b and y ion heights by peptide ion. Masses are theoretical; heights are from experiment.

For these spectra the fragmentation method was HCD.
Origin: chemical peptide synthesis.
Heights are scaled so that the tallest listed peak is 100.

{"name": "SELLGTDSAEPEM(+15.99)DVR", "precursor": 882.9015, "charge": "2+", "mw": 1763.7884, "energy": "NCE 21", "masses": [175.119,217.082,274.187,330.166,389.214,443.250,500.271,536.250,601.319,633.269,661.780,665.292,716.346,718.322,762.345,774.864,803.378,839.385,874.415,891.388,962.425,1003.458,1049.457,1100.511,1164.484,1229.553,1265.531,1322.553,1376.589,1435.637,1491.616,1548.721,1590.684], "heights": [6,10,8,49,4,24,9,3,10,1,4,1,9,32,100,27,7,1,46,29,13,33,14,1,18,1,11,37,1,5,2,1,2], "annotation": ["y1","b2","y2","b3","y3","b4","b5","y4","b6","y11 2+","y12 2+","y5","b7","y13 2+","y6","y14 2+","b8","y15 2+","b9","y7","y8","b10","y9","b11","y10","b12","y11","y12","b13","y13","b14","y14","b15"]}

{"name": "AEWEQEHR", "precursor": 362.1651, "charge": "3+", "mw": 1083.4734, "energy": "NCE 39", "masses": [156.593,175.119,201.087,312.178,441.220,569.279,698.322,884.401], "heights": [7,100,11,77,20,26,28,1], "annotation": ["y2 2+","y1","b2","y2","y3","y4","y5","y6"]}

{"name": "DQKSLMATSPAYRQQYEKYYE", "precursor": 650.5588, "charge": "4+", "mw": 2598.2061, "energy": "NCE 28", "masses": [148.060,244.093,311.124,372.188,387.694,438.218,459.220,546.591,572.304,575.602,647.311,703.344,735.338,770.857,774.381,789.391,819.383,853.420,862.899,875.429,913.423,948.942], "heights": [20,8,8,5,5,4,5,53,8,8,7,10,9,11,14,6,100,6,25,7,11,6], "annotation": ["y1","b2","y2","b3","b7 2+","b8 2+","b4","y12 3+","b5","y13 3+","b12 2+","b6","y10 2+","y11 2+","b7","b14 2+","y12 2+","b15 2+","y13 2+","b8","y14 2+","y15 2+"]}